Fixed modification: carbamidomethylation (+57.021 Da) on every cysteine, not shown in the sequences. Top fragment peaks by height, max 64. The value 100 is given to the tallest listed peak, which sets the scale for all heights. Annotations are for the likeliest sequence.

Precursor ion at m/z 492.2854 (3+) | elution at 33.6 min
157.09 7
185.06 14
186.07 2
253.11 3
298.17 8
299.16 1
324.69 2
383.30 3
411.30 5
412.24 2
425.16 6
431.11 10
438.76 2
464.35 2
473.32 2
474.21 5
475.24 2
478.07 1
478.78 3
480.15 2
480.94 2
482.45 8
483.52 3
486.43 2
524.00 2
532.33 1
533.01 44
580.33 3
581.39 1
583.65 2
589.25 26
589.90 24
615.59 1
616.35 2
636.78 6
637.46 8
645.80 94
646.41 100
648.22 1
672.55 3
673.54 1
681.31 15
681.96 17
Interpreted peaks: 324.69 -> y5 2+, 482.45 -> y8 2+ +SLD, 533.01 -> y9 2+ +T, 589.25 -> y10 2+ +L, 645.80 -> y11 2+ +L, 431.11 -> y11 3+, 681.31 -> y12 2+ +A, 185.06 -> b2 +LA, 298.17 -> b3 +L, 411.30 -> b4 +L, 157.09 -> a2, 383.30 -> a4
Potential peptides:
#1 LALLTSLDVHHQK (confident)
Modifications: none | Formula: C66H111N19O19 | Error: +2.7 ppm | Intensity explained: 52% | Bonds covered: 6 of 12 | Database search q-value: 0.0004 | Measured neutral mass: 1473.834 Da | Specificity: one end was not made by the enzyme | Residues whose order the peaks leave open: S6-D8, V9-K13

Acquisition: Recorded for this sample: run type: standard; material: synthetic tryptic peptide pool. Spectra were acquired by CID fragmentation; the instrument was Orbitrap Fusion ETD. Expect fragment mass errors of up to 0.5 m/z. No biological sample was used; the peptides were synthesised.